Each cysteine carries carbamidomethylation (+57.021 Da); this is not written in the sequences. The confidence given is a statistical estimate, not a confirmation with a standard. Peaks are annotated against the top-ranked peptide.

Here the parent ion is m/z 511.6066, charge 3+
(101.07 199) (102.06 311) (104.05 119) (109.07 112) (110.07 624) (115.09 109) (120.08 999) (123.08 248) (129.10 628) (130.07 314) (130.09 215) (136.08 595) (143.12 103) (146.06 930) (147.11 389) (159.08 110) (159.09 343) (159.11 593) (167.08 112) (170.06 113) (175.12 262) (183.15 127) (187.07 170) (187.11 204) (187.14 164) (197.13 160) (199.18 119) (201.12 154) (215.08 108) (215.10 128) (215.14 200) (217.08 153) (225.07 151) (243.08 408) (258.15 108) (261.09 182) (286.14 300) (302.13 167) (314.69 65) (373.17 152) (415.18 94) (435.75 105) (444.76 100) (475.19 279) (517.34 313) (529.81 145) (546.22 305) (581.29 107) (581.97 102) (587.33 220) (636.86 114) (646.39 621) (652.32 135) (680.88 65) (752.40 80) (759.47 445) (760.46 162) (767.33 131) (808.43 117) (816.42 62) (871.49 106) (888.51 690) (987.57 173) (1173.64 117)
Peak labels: immonium E 102.06, immonium M 104.05, y_1-18 129.10, y_1-17 130.09, a_1 146.06, y_1 147.11, b_2-18 243.08, b_2 261.09, int VDA 286.14, int SVD 302.13, y_5-18^2 314.69, int SVDA 373.17, y_7-18^2 435.75, y_7^2 444.76, b_4 475.19, y_4 517.34, y_9^2 529.81, b_5 546.22, y_10^2 587.33, y_11^2 636.86, y_5 646.39, y_6 759.47, y_7-17 871.49, y_7 888.51, y_8 987.57, y_10 1173.64
Best hit: (+42.01)-MSVDAVEIETLRK (prob. 99%)
Mods: acetylation on the N-terminus
Elemental formula: C65H113N17O23S
Calculated monoisotopic mass: 1531.7916 Da
Backbone bonds with an ion: 9 of 12
Observed mass: 1531.798 Da

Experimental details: The sample under study is from Homo sapiens. The study examines how the apoptosis signal-regulating kinase (ASK1, ASK2, ASK3) signalosome assembles and what its stoichiometry is in human cells under stress from the lipid electrophile 4-hydroxynonenal (HNE). Tagged and endogenous ASK proteins were immunoprecipitated from cells treated with HNE or ethanol vehicle, with control pull-downs and ASK1 siRNA knockdown, then analysed by targeted mass spectrometry with calibration curves. Complexes were also separated by size exclusion chromatography. Conditions of this sample: tag: FLAG. The digest was prepared with trypsin. Note that fragmentation was by HCD.